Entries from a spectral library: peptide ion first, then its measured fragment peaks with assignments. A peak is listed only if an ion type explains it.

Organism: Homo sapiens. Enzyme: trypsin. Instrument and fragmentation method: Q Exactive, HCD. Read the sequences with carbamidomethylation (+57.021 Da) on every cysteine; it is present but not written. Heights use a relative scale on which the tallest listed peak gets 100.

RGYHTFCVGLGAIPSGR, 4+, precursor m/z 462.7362
110.071 12 Imm-H
112.086 5 Imm-R-NH3
120.080 15 Imm-F
129.102 17 internal-VG-CO
133.042 8 Imm-C(cam)
136.076 10 Imm-Y
143.118 3 internal-GL-CO
157.096 4 internal-VG
158.092 5 y1-NH3
171.113 2 internal-GL
175.118 14 y1
185.092 3 internal-PS
208.616 31 y4 2+
215.113 2 y2-NH3
228.132 2 internal-GLG
232.140 3 y2
257.629 3 b4 2+
299.145 6 b5-H2O 2+
302.146 3 y3-NH3
308.153 8 b5 2+
317.128 2 internal-CVG
319.171 13 y3
360.170 2 b9 3+
372.681 4 b6-H2O 2+
377.192 2 b3
381.687 5 b6 2+
398.212 4 y4-H2O
399.201 4 y4-NH3
416.224 100 y4
416.869 4 b11 3+
452.695 3 b7-H2O 2+
486.254 2 a4
511.237 4 b8 2+
514.251 5 b4
529.307 5 y5
539.746 27 b9 2+
596.288 7 b10 2+
615.299 3 b5
624.798 52 b11 2+
657.363 3 y7
660.317 42 b12 2+
716.862 2 b13 2+
734.371 3 a6
762.362 6 b6
894.401 2 a7
922.401 3 b7
1078.486 3 b9
Probability: 99%